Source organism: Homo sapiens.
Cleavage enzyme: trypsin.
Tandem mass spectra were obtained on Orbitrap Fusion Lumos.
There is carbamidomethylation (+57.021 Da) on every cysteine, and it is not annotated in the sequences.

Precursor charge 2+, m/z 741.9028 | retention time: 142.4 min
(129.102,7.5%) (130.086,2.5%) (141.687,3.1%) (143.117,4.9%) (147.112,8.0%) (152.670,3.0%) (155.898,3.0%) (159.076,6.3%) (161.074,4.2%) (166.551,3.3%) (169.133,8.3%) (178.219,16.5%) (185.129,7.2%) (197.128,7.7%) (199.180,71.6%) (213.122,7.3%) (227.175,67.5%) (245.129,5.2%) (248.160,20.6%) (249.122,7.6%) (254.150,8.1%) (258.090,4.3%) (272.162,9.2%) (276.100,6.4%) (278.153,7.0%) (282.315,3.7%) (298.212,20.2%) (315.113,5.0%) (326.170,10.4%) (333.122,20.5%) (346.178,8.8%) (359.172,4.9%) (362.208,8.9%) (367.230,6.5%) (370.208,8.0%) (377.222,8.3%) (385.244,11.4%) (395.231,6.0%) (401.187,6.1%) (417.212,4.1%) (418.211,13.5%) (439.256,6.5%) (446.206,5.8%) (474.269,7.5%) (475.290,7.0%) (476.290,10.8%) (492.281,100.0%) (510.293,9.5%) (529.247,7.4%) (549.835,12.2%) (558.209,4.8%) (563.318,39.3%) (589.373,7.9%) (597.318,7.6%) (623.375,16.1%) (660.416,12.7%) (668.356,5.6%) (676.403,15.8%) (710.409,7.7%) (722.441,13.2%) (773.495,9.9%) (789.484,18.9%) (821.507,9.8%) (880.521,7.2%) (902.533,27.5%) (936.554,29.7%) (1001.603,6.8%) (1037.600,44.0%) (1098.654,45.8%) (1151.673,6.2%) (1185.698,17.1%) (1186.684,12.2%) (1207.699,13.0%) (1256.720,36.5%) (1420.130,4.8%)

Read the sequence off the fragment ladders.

The neutral mass is 1481.791 Da for the 2+ precursor at m/z 741.9028.

The y-ion series, read from the C-terminus, with a start of 19.018 (water plus a proton):
y1 147.112: +128.094 = K
y2 248.160: +101.048 = T
y3 395.231: +147.071 = F
y4 492.281: +97.050 = P
y5 563.318: +71.037 = A
y6 676.403: +113.085 = L/I
y7 789.484: +113.081 = L/I
y8 936.554: +147.070 = F
y9 1037.600: +101.046 = T
y11 1207.699: +170.099 = perhaps A + V, or G + L/I (order unknown)
How far from the last y ion to MH+? 275.10 = perhaps M(+15.99) + Q (order unknown)

For the b series, read from the N-terminus and start from a proton (1.007):
b? 276.100: +275.093 = perhaps M(+15.99) + Q (order unknown)
b? 333.122: +57.022 = G
b? 446.206: +113.084 = L/I

Partial sequence: [275.093]GLTFLLAPFTK. Leu and Ile weigh the same, so both are written L.

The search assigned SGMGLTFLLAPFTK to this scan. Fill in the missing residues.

SGM weighs 275.094, for the gap of 275.093.
The whole peptide comes to 1481.795 Da, against 1481.791 measured.

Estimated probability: 99%
Peak annotations:
147.112 → y1
248.160 → y2
395.231 → y3
492.281 → y4
563.318 → y5
676.403 → y6
789.484 → y7
936.554 → y8
1037.600 → y9
1207.699 → y11
276.100 → b3
333.122 → b4
446.206 → b5
129.102 → y1-H2O
130.086 → y1-NH3
377.222 → y3-H2O
474.269 → y4-H2O
510.293 → y9-H2O++
258.090 → b3-H2O
315.113 → b4-H2O
529.247 → b6-H2O
418.211 → a5
254.150 → internal-GLT-H2O
272.162 → internal-GLT
346.178 → internal-PFT
359.172 → internal-GMGL
362.208 → internal-LTF
417.212 → internal-APFT
475.290 → internal-LTFL
Probable second peptide in the scan: ILASPVELALVVMK (2+), giving b2 227.175, y2 278.153, b3 298.212, b4 385.244, y4 476.290, y5 589.373, b7 710.409, y7 773.495, y8 902.533, y9 1001.603, y10 1098.654, y12 1256.720